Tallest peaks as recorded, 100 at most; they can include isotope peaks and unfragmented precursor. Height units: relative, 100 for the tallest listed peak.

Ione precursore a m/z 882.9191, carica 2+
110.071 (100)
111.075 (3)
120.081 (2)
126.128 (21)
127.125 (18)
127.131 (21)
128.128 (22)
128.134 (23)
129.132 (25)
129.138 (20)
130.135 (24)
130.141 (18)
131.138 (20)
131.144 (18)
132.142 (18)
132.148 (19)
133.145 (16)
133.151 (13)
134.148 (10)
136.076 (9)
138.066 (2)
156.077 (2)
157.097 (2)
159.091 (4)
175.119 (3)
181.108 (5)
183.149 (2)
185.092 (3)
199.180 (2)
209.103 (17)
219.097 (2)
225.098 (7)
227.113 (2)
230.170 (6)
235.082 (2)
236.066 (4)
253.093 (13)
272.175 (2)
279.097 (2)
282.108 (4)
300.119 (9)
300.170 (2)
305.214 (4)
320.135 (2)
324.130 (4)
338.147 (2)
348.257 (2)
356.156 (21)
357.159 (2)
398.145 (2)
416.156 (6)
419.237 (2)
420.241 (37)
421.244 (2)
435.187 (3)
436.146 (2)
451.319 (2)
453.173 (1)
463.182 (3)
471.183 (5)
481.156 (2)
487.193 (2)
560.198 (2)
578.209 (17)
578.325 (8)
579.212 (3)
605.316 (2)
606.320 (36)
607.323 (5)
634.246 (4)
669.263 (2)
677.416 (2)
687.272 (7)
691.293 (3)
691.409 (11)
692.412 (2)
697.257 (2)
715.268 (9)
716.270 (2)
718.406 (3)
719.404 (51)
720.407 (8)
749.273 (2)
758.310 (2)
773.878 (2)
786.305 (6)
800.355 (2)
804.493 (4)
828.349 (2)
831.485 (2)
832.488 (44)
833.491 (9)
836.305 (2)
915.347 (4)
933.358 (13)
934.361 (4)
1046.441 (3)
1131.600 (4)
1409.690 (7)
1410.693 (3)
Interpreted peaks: 219.10 -> y2 | 356.16 -> y3 | 471.18 -> y4 | 634.25 -> y5 | 749.27 -> y6 | 836.31 -> y7 | 933.36 -> y8 | 1046.44 -> y9 | 420.24 -> b1 | 606.32 -> b2 | 719.40 -> b3 | 832.49 -> b4 | 1131.60 -> b7 | 1409.69 -> b9 | 773.88 -> b10(2+) | 338.15 -> y3-18 | 453.17 -> y4-18 | 915.35 -> y8-18 | 578.33 -> a2 | 691.41 -> a3 | 804.49 -> a4 | 157.10 -> int. PS-28 | 181.11 -> int. HA-28 | 185.09 -> int. PS | 209.10 -> int. HA | 225.10 -> int. DH-28 | 253.09 -> int. DH | 272.18 -> int. WI-28 | 279.10 -> int. DY | 282.11 -> int. PSD-18 | 300.12 -> int. PSD | 300.17 -> int. WI | 324.13 -> int. DHA | 416.16 -> int. YDH | 463.18 -> int. PSDY | 481.16 -> int. SDYD | 487.19 -> int. YDHA | 578.21 -> int. PSDYD | 715.27 -> int. PSDYDH | 110.07 -> imm(H) | 136.08 -> imm(Y) | 159.09 -> imm(W) | 305.21 -> tag ion | 126.13 -> reporter | 127.13 -> reporter | 127.13 -> reporter | 128.13 -> reporter | 128.13 -> reporter | 129.13 -> reporter | 129.14 -> reporter | 130.14 -> reporter | 130.14 -> reporter | 131.14 -> reporter | 131.14 -> reporter | 132.14 -> reporter | 132.15 -> reporter | 133.15 -> reporter | 133.15 -> reporter | 134.15 -> reporter | 111.08 -> imm(H) iso1 | 357.16 -> y3 iso1 | 421.24 -> b1 iso1 | 579.21 -> int. PSDYD iso1 | 607.32 -> b2 iso1 | 692.41 -> a3 iso1 | 716.27 -> int. PSDYDH iso1 | 720.41 -> b3 iso1 | 833.49 -> b4 iso1 | 934.36 -> y8 iso1 | 1410.69 -> b9 iso1
Suggested sequence: [+304.2071]-DWILPSDYDHAE
Estimated confidence: 0.99
PTMs: a TMTpro tag on the N-terminus
Elemental formula: C74[13C]7H114N16[15N]2O26
Calculated monoisotopic mass: 1763.8327 Da
Error: -5.1 ppm
Backbone bonds with an ion: 10 of 11
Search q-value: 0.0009
From protein: Calumenin (CALU, O43852)
Taxon: Homo sapiens
Observed mass: 1763.824 Da
Stretches of unproven order: A11-E12

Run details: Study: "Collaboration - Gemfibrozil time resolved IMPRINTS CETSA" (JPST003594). The biological source of the sample is Homo sapiens. Sample conditions: strain: PC3; fraction: 5. The digesting enzyme was trypsin. Run on Q Exactive, fragmented with HCD.